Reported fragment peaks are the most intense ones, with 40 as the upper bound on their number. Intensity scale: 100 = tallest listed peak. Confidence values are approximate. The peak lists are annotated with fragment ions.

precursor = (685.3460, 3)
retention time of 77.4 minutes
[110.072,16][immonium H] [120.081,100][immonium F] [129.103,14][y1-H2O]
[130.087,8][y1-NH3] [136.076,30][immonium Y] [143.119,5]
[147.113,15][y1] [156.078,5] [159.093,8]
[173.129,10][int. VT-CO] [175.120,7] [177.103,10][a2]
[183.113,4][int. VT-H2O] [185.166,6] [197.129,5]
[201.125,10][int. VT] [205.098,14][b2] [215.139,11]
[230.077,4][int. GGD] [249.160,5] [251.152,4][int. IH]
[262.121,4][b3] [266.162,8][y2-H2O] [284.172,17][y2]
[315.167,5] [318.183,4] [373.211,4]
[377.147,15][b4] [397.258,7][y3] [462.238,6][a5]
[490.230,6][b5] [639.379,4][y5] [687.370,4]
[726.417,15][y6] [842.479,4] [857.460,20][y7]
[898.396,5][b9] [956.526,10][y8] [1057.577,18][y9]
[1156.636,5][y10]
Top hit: FGGDIYSSAVTVMSEIIHK (almost certain)
Modified residues: none; Error: -1.4 ppm; Bonds covered: 13 of 18; Neutral mass: 2053.016 Da

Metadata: The proteins were cleaved with trypsin. These are HCD spectra.